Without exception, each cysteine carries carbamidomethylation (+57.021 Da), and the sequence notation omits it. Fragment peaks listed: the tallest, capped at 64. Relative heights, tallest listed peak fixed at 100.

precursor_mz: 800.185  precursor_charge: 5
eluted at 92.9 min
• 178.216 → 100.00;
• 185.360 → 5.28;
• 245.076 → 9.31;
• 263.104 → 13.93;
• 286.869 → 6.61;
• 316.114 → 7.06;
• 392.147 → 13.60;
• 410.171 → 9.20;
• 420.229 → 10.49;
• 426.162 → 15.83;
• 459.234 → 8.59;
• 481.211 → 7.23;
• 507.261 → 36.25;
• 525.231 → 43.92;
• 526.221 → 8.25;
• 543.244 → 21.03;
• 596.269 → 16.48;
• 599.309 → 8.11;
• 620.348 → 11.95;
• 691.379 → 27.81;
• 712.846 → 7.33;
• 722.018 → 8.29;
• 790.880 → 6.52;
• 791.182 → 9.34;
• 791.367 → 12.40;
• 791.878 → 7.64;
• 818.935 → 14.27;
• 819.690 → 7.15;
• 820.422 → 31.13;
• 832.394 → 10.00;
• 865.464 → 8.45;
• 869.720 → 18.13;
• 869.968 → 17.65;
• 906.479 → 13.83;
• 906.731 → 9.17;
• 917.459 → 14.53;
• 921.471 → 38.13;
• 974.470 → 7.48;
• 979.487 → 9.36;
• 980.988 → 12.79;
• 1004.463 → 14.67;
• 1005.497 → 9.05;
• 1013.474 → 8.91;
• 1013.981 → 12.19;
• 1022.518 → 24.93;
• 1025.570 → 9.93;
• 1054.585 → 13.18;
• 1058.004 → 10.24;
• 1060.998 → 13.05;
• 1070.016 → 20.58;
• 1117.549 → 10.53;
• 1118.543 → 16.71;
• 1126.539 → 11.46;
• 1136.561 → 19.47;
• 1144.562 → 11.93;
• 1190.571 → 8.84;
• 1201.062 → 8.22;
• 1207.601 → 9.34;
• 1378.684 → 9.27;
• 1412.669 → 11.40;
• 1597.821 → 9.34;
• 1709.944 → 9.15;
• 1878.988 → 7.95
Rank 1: EAENVAFANK(gg)DQHQLDTILFFDEANTTEAISCIK (confidence 90%)
Modified residues: a diglycine remnant of ubiquitin on K10
Bond coverage: 14 of 33
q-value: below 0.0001
From protein: E3 ubiquitin-protein ligase RNF213 (RNF213, Q63HN8)
Species: Homo sapiens
Observed mass: 3995.889 Da
Stretches of unproven order: E1-V5, A6-A8, N9-T17, F20-E23, C32-K34
Assigned peaks:
  245.076 internal DE
  263.104 internal FD
  316.114 internal DEA
  392.147 internal FDE
  410.171 internal FFD
  420.229 y3
  426.162 b4-H2O
  507.261 y4
  525.231 b5-H2O
  526.221 b5-NH3
  543.244 b5
  596.269 b6-H2O
  620.348 y5
  691.379 y6
  790.880 y14-H2O++
  791.367 y14-NH3++
  820.422 y7
  832.394 b8
  921.471 y8
  1004.463 b17-H2O++
  1005.497 y9-NH3
  1013.474 b17++
  1013.981 b17++ isotope
  1022.518 y9
  1060.998 b18-H2O++
  1070.016 b18++
  1117.549 b19-H2O++
  1118.543 y10-H2O
  1126.539 b19++
  1136.561 y10
  1190.571 y11-NH3
  1207.601 y11

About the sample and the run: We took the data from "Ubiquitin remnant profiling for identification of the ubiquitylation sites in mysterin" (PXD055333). Sample origin: Homo sapiens. The study maps ubiquitylation sites in the ubiquitin ligase mysterin by ubiquitin remnant (K-ε-GG) profiling. HEK293T cells transiently expressed FLAG-tagged wild-type mysterin or its RING finger, RZ finger, ATPase, or combined mutants, or an empty mock control, each in duplicate. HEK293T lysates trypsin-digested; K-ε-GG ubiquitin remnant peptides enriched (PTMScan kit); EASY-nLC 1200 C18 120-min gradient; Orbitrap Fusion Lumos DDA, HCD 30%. Conditions of this sample: strain: HEK293T; material: cells; genotype: mysterin wild type overexpression; extract: K-ε-GG ubiquitin remnant peptide enrichment. Proteins were subjected to digestion with trypsin. Fragmentation by HCD; spectra measured on Orbitrap Fusion Lumos.